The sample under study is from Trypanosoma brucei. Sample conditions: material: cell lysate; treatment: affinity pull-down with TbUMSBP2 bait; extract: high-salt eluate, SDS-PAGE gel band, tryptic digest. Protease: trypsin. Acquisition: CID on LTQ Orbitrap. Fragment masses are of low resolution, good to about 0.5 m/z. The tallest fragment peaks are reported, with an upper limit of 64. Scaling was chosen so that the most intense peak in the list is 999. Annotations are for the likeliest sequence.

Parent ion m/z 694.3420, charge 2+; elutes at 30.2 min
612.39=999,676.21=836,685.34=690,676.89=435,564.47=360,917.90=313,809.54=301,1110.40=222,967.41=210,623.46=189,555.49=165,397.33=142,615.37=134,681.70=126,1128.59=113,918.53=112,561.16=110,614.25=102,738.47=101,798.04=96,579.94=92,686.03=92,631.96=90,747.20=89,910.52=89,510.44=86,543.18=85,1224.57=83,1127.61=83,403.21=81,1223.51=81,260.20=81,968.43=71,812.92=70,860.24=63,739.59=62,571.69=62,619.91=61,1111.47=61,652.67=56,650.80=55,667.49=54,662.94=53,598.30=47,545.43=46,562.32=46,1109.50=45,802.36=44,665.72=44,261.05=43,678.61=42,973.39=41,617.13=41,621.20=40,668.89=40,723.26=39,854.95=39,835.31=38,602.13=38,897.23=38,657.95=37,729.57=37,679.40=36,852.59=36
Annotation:
precursor-H2O^2 685.34
y10^2 564.47
y7 809.54
y5 623.46
y10-H2O^2 555.49
y3 397.33
b10 1128.59
b5-H2O 561.16
y6 738.47
b7-H2O 747.20
y8 910.52
y4 510.44
y10 1127.61
b3-H2O 403.21
b11-H2O 1223.51
y2 260.20
y6 iso1 739.59
b5-H2O iso1 562.32
b9-H2O 973.39
Interpretation: EMC(+57.02)GTADLLHLK 99%
Modified residues: carbamidomethylation on C3
Elemental formula: C58H98N16O19S2
Monoisotopic mass: 1386.6636 Da
Precursor error: +4.2 ppm
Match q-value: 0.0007
Organism: Trypanosoma brucei
Residues the ladder does not order: E1-M2, C3-G4, L11-K12